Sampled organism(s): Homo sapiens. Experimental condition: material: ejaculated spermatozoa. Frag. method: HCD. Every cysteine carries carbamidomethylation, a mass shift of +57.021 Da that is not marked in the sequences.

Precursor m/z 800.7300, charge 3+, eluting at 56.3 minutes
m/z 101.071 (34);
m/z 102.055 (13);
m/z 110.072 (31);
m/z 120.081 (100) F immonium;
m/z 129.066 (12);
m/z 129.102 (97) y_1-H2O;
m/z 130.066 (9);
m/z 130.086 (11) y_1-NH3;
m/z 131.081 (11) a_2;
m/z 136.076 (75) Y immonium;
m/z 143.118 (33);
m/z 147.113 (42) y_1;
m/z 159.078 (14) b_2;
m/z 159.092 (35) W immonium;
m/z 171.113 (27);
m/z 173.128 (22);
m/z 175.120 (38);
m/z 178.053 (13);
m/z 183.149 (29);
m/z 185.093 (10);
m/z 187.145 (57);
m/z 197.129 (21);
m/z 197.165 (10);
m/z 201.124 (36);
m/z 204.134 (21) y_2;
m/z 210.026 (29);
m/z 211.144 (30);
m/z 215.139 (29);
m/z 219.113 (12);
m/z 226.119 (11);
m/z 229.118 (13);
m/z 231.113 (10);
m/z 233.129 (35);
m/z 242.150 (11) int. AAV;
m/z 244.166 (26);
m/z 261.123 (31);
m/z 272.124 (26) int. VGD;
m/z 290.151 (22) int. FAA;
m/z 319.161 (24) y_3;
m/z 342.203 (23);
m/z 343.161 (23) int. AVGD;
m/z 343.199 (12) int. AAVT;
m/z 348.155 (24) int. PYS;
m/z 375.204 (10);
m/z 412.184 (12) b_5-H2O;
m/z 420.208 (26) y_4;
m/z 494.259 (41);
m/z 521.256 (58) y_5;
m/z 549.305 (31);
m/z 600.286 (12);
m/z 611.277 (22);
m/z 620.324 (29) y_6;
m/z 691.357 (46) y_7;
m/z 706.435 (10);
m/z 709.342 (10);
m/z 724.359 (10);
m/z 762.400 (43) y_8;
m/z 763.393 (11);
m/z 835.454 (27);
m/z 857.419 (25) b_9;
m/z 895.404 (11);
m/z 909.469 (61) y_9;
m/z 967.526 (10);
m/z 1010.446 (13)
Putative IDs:
#1 SAVGDVAWAPYSSTVFAAVTTDGK: fairly high
Calculated monoisotopic mass: 2399.1645 Da
Explained intensity: 50%
Protein: Dynein axonemal intermediate chain 1 (DNAI1, Q9UI46)
Position in protein: 583-606
Neutral mass: 2399.168 Da
Residues the ladder does not order: S1-A2, V3-A9, P10-V15